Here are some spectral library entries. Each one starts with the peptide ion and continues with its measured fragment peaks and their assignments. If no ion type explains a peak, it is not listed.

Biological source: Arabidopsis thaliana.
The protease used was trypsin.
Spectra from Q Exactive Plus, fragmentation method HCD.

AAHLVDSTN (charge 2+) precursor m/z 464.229
110.071 539 H immonium
115.087 52 a2+
116.034 48 y1-NH3+
125.071 70 b2-H2O+
133.061 999 y1+
143.081 39 b2+
185.164 29 internal LV-CO
209.104 57 internal AH
213.159 27 internal LV
216.097 38 y2-H2O+
217.081 70 y2-NH3+
223.155 111 internal HL-CO
234.108 68 y2+
251.150 158 internal HL
262.130 104 b3-H2O+
280.140 839 b3+
322.187 52 internal AHL
350.218 43 internal HLV
365.229 110 a4+
393.223 368 b4+
492.293 141 b5+
607.318 105 b6+
676.342 44 b7-H2O+
694.346 30 b7+
ID confidence: near certain, 99%